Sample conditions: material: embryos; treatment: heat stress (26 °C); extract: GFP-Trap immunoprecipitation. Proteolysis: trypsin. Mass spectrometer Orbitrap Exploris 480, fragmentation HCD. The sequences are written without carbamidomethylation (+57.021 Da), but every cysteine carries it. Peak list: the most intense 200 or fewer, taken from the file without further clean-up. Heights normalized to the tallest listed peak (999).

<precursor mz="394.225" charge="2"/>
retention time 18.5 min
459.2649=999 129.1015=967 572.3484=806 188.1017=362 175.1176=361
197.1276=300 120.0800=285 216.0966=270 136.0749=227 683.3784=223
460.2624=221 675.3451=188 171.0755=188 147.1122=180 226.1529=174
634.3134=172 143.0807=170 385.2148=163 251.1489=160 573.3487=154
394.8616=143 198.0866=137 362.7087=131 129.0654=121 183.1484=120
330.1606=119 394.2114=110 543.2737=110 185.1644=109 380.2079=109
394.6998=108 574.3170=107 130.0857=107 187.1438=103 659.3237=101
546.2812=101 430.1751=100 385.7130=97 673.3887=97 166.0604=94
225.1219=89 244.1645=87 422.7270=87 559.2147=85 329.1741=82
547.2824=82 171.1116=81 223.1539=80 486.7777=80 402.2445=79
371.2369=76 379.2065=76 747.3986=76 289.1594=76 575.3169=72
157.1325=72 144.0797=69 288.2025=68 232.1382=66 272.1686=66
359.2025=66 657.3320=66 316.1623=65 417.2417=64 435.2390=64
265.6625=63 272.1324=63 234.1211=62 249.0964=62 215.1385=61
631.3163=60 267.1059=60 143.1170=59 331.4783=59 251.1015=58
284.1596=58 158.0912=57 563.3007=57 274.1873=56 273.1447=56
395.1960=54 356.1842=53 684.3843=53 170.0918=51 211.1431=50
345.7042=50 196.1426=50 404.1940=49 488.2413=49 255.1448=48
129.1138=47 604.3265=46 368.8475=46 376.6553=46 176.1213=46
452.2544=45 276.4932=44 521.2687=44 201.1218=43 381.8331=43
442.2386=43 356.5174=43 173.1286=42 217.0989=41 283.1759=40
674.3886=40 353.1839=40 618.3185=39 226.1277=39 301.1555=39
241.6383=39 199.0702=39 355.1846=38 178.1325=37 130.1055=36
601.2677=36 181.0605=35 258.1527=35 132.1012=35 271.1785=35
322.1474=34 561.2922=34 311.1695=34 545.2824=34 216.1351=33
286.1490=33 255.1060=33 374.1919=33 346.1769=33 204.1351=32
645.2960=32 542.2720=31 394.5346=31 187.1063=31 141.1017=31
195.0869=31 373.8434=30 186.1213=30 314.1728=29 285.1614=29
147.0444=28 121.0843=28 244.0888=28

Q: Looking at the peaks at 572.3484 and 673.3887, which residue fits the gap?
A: Observed 101.0403, residue mass 101.0477, matched to threonine (T).

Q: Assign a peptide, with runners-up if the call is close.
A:
#1 NTLGLNR - confident, 99%

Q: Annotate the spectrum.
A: y1 at 175.1176; y2 at 289.1594; y3 at 402.2445; y4 at 459.2649; y5 at 572.3484; y6 at 673.3887; b2 at 216.0966; y1-17 at 158.0912; y2-17 at 272.1324; y4-17 at 442.2386; b2-18 at 198.0866; b2-17 at 199.0702; b3-18 at 311.1695; a2 at 188.1017; parent-18^2 at 385.2148; imm. R at 129.1138; y1 isotope at 176.1213; b2 isotope at 217.0989; parent-18^2 isotope at 385.7130; y5 isotope at 573.3487; y6 isotope at 674.3886